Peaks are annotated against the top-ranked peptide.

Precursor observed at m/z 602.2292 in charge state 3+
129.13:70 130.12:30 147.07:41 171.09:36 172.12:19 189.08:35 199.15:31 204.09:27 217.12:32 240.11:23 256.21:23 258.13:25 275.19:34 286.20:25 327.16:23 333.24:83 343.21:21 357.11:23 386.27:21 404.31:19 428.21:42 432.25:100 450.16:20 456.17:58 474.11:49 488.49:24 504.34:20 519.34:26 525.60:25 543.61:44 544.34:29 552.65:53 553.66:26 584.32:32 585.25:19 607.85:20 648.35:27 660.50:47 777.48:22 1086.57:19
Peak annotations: 147.07 is y1 +K | 275.19 is y2 +K | 404.31 is y3 +E | 519.34 is y4 +D | 648.35 is y5 +E | 777.48 is y6 +E | 450.16 is b9^2+ | 129.13 is y1-H2O | 258.13 is y2-NH3 | 386.27 is y3-H2O | 488.49 is y8-H3PO4^2+ | 660.50 is y11-H3PO4^2+
Assignment: GGGSESEQS(+79.97)EEEDEKK - likely; or GGGSES(+79.97)EQSEEEDEKK - long shot
Observed mass: 1803.666 Da

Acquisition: The sample comes from Mus musculus. MS/MS acquired on Orbitrap Fusion Lumos. Fragment m/z values are accurate only to about 0.5.